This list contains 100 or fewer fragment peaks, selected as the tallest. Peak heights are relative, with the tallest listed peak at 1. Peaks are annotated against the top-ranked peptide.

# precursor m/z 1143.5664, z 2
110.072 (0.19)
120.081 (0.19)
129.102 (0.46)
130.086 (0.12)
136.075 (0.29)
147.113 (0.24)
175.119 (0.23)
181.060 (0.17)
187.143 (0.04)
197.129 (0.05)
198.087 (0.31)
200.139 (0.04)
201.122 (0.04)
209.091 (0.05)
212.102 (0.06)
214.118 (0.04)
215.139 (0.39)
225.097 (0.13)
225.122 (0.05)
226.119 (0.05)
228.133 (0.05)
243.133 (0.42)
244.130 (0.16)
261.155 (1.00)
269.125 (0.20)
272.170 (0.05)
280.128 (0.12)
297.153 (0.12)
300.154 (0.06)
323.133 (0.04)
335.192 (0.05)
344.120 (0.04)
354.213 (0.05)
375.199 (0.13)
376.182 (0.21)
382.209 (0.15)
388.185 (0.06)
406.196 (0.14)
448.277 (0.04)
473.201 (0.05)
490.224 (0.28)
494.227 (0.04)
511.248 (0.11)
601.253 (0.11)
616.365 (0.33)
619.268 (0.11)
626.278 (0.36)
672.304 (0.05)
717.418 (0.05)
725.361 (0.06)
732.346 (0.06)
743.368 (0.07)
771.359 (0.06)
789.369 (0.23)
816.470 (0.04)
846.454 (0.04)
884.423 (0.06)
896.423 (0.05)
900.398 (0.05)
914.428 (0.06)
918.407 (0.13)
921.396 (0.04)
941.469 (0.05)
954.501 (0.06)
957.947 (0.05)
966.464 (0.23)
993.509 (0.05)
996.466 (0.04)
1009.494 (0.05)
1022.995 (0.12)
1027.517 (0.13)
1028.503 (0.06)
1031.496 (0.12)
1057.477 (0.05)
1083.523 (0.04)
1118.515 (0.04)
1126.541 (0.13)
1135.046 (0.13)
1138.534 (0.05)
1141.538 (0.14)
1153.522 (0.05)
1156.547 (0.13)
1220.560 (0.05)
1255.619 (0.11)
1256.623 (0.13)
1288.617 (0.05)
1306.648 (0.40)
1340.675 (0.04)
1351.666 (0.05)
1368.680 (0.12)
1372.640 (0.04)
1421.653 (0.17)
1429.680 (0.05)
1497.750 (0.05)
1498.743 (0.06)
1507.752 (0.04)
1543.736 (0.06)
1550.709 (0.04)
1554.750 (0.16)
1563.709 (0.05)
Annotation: y1 147.113, y2 261.155, y3 376.182, y4 490.224, y5 619.268, y6 732.346, y7 789.369, y8 918.407, y9 1031.496, y13 1429.680, y14 1543.736, y16++ 884.423, b2 243.133, b3 406.196, b6 743.368, b8 914.428, b9 1027.517, b10 1156.547, b11 1255.619, b13 1497.750, b14 1554.750, y1-H2O 129.102, y1-NH3 130.086, y2-NH3 244.130, y4-NH3 473.201, y5-H2O 601.253, y7-H2O 771.359, y8-H2O 900.398, b2-H2O 225.122, b3-H2O 388.185, b6-H2O 725.361, b8-H2O 896.423, b9-H2O 1009.494, b10-H2O 1138.534, b12-NH3 1351.666, a2 215.139, precursor-NH3++ 1135.046, int LS 201.122, int SH 225.097, int GIE 300.154, int NN[Deamidated]N 344.120, immonium H 110.072, immonium Y 136.075, b11 isotope 1256.623, b13 isotope 1498.743
Top candidate: ELYLSHNGIEVIEGLENN[Deamidated]NK
Estimated probability: 0.90
Close rivals: ELYLSHNGIEVIEGLEN[Deamidated]NNK [0.10]
The fragments leave the site open.
Mods: deamidation on N18
Calculated monoisotopic mass: 2285.1176 Da
Error: +0.3 ppm
Matched intensity: 55%
Bond coverage: 17 of 19
From protein: Protein phosphatase 1 regulatory subunit 7 (PPP1R7, Q15435)
Protein's organism: Homo sapiens
Precursor neutral mass: 2285.118 Da

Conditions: The sample comes from Homo sapiens. Conditions of this sample: run type: fraction series; strain: HCCLM3; material: cells; health: hepatocellular carcinoma; method: Q Exactive, data-dependent LC-MS/MS. Fragmentation used: HCD.